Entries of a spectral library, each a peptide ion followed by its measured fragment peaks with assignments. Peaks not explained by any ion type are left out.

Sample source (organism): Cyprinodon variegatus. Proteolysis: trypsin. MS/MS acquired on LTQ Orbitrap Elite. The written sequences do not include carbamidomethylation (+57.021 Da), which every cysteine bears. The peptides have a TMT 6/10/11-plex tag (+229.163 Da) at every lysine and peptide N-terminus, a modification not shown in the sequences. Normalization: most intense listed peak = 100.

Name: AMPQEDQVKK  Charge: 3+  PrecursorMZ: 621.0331
230.170[100] "intact tag"
273.213[27] "a1"
301.208[58] "b1"
376.275[28] "y1"
404.252[13] "a2"
432.248[41] "b2"
657.357[6] "b4"
658.386[8] "y7-NH3 2+"
733.531[6] "y2"
832.594[5] "y3"
901.430[19] "b6"
943.637[7] "y4-NH3"
960.661[26] "y4"
1029.492[10] "b7"
1429.833[58] "y8"
1560.882[9] "y9"
1861.086[71] "precursor"
ID confidence: 99%

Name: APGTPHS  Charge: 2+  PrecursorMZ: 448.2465
110.071[22] "H immonium"
207.124[15] "internal-PH-CO"
225.098[10] "y2-H2O"
230.171[38] "intact tag"
235.119[26] "internal-PH"
238.119[2] "internal-PGT-H2O"
243.109[23] "y2"
256.130[3] "internal-PGT"
273.213[18] "a1"
301.208[61] "b1"
322.151[6] "y3-H2O"
340.161[13] "y3"
370.265[2] "a2"
398.260[5] "b2"
423.200[2] "y4-H2O"
427.287[5] "a3"
455.282[52] "b3"
528.335[53] "a4"
538.319[35] "b4-H2O"
556.329[100] "b4"
577.271[2] "y6-H2O"
595.285[2] "y6"
ID confidence: 95%